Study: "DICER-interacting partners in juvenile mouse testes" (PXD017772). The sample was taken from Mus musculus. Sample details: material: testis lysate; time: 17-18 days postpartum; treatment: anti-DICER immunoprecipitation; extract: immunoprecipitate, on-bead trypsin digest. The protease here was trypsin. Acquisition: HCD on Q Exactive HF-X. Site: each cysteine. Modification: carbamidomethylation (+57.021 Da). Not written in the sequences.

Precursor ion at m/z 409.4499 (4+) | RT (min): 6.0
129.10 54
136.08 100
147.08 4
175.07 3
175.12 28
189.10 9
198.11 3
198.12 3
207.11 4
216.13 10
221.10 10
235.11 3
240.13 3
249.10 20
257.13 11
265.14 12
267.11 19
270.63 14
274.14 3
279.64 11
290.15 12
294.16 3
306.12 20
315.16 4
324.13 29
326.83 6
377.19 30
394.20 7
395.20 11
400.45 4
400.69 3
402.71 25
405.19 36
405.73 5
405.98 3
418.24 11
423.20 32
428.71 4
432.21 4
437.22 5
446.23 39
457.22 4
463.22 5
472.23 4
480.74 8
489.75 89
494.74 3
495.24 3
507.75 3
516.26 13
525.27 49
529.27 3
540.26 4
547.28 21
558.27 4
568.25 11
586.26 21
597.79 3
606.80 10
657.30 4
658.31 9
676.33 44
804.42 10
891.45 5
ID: EHGVYASSKEEKDR, probability 99%
Modifications: none
Formula: C68H107N21O26
Calculated mass: 1633.7696 Da
Bonds covered: 12 of 13
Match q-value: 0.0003
Neutral mass: 1633.770 Da
Assignments:
129.10 54 n/a
136.08 100 imm. Y
147.08 4 int. SS-CO
175.07 3 int. SS
175.12 28 y1
189.10 9 n/a
198.11 3 n/a
198.12 3 int. SK-H2O
207.11 4 int. YA-CO
216.13 10 int. SK
221.10 10 n/a
235.11 3 int. YA
240.13 3 n/a
249.10 20 b2-H2O
257.13 11 n/a
265.14 12 y4-H2O^2
267.11 19 b2
270.63 14 n/a
274.14 3 y4^2
279.64 11 n/a
290.15 12 y2
294.16 3 int. HGV
306.12 20 b3-H2O
315.16 4 n/a
324.13 29 b3
326.83 6 y8^3
377.19 30 n/a
394.20 7 y6-NH3^2
395.20 11 a4
400.45 4 n/a
400.69 3 n/a
402.71 25 y6^2
405.19 36 p-NH3^4
405.73 5 n/a
405.98 3 n/a
418.24 11 y3
423.20 32 b4
428.71 4 n/a
432.21 4 int. SSKE
437.22 5 y7-H2O^2
446.23 39 y7^2
457.22 4 int. HGVY
463.22 5 n/a
472.23 4 n/a
480.74 8 y8-H2O^2
489.75 89 y8^2
494.74 3 n/a
495.24 3 n/a
507.75 3 n/a
516.26 13 y9-H2O^2
525.27 49 y9^2
529.27 3 y4-H2O
540.26 4 n/a
547.28 21 y4
558.27 4 a5
568.25 11 b5-H2O
586.26 21 b5
597.79 3 y10-H2O^2
606.80 10 y10^2
657.30 4 b6
658.31 9 y5-H2O
676.33 44 y5
804.42 10 y6
891.45 5 y7